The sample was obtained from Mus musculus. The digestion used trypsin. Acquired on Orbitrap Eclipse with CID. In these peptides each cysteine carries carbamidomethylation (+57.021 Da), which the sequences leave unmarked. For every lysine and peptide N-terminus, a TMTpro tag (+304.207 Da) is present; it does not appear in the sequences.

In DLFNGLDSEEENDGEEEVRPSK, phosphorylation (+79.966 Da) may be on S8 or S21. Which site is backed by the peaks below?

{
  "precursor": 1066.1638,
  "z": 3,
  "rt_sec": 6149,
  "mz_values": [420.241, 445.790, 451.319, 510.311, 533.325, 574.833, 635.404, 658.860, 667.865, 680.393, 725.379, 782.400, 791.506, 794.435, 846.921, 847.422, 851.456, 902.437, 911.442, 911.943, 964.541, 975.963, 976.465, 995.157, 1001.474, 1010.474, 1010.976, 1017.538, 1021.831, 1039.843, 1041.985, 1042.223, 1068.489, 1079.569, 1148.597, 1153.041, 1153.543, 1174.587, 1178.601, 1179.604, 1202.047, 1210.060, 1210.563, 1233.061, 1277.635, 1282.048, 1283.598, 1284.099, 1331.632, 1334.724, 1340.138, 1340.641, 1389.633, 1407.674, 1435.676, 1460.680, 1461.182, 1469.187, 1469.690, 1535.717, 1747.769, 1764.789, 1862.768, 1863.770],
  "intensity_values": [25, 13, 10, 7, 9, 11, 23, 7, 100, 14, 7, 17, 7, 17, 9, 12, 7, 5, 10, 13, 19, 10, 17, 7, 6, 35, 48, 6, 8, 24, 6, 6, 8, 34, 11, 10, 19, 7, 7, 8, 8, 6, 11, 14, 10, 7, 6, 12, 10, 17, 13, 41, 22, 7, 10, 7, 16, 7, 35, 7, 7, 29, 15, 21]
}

Result: site S8, DLFNGLDS(+79.97)EEENDGEEEVRPSK. The observation of y3 at 635.404, y9^2+ at 667.865 and y9 at 1334.724 is consistent with S8 and inconsistent with S21.

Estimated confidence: 99%
Assigned peaks: b1 = 420.241, y5^2+ = 445.790, y1 = 451.319, y6^2+ = 510.311, b2 = 533.325, y7^2+ = 574.833, y3 = 635.404, y9-H2O^2+ = 658.860, y9^2+ = 667.865, b3 = 680.393, y10^2+ = 725.379, y11^2+ = 782.400, y4 = 791.506, b4 = 794.435, y12^2+ = 846.921, y12^2+ 13C = 847.422, b5 = 851.456, y13-H2O^2+ = 902.437, y13^2+ = 911.442, y13^2+ 13C = 911.943, b6 = 964.541, y14^2+ = 975.963, y14^2+ 13C = 976.465, y15-H3PO4^2+ = 1010.474, y15-H3PO4^2+ 13C = 1010.976, b7 = 1079.569, b8-H3PO4 = 1148.597, y18-H3PO4^2+ = 1153.041, y18-H3PO4^2+ 13C = 1153.543, y19-H3PO4^2+ = 1210.060, y19-H3PO4^2+ 13C = 1210.563, b9-H3PO4 = 1277.635, y20-H3PO4^2+ = 1283.598, y20-H3PO4^2+ 13C = 1284.099, y9 = 1334.724, y21-H3PO4^2+ = 1340.138, b11-H3PO4 = 1535.717, b13-H3PO4 = 1764.789, b13 = 1862.768, b13 13C = 1863.770